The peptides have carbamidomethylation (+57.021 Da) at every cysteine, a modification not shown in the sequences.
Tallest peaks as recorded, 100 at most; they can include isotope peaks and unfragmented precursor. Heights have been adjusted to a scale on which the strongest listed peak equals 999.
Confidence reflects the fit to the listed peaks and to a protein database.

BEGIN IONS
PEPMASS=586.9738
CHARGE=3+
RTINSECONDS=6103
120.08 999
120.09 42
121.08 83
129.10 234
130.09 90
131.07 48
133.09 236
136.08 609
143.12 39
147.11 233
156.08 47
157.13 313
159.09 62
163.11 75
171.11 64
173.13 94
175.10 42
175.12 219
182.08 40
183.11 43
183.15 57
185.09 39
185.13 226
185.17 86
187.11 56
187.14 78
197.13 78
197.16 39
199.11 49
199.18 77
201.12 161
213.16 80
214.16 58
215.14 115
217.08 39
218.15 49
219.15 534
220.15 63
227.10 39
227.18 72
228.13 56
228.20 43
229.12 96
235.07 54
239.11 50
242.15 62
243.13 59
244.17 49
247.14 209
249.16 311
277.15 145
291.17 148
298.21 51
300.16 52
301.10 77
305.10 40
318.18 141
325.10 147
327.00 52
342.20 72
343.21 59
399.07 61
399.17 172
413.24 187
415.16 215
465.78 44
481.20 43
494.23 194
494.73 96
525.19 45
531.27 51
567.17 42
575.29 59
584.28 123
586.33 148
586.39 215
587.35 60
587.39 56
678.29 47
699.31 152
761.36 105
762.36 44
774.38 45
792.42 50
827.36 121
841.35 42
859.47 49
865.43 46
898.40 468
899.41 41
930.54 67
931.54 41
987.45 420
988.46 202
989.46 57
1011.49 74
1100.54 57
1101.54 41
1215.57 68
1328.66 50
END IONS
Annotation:
y1 +K 147.11
y4 +HQY 575.29
y6 +GE 761.36
y8 +PE 987.45
y8++ 494.23
y9 +L 1100.54
y10 +D 1215.57
y11 +L 1328.66
b2 +FV 247.14
b3 +A 318.18
y1-H2O 129.10
y1-NH3 130.09
a2 219.15
AIL internal 298.21
ILD internal 342.20
AILD internal 413.24
PEGEHQ internal 678.29
imm(F) 120.08
imm(Y) 136.08
imm(F) isotope 121.08
a2 isotope 220.15
y8++ isotope 494.73
y6 isotope 762.36
y8 isotope 988.46
y8 2nd isotope 989.46
y9 isotope 1101.54
Peptide matches: {"FVAILDLPEGEHQYK": "high"}
Formula: C82H123N19O24; Matched intensity: 42%; Bond coverage: 9 of 14; Observed mass: 1757.900 Da; Residues whose order the peaks leave open: F1-V2, P8-E9, G10-E11, H12-Y14

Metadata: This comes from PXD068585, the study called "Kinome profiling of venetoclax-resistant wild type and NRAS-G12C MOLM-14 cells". This sample is of Homo sapiens origin. Conditions of this sample: strain: MOLM-14; material: cells; genotype: NRAS G12C; extract: multiplexed kinase inhibitor bead enrichment. Proteins were subjected to digestion with trypsin. Instrument: Q Exactive HF (fragmentation by HCD).